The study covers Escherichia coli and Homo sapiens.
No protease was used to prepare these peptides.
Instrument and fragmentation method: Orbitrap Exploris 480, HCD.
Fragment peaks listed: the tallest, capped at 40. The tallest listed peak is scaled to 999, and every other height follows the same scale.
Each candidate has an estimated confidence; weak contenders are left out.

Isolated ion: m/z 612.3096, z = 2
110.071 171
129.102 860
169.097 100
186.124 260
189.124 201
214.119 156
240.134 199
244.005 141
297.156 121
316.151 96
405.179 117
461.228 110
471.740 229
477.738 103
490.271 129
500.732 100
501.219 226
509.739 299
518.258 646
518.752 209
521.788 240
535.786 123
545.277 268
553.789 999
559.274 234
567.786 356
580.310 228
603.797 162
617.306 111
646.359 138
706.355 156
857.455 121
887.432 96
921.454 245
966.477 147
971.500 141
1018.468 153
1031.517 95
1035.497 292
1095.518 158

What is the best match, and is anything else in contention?
KEM[+15.9949]IKSGMNVA
Assignment confidence: 0.99

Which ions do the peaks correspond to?
186.124: int(NV-CO)
189.124: y2
214.119: int(NV)
240.134: b2-H2O
405.179: b3
461.228: b8^2
509.739: b9-NH3^2
559.274: b10-NH3^2
567.786: b10^2
580.310: p-CH4SO^2
603.797: p-NH3^2
646.359: b5
706.355: y7
857.455: b8-CH4SO
921.454: b8
966.477: y9
971.500: b9-CH4SO
1018.468: b9-NH3
1031.517: y10-CH4SO
1035.497: b9
1095.518: y10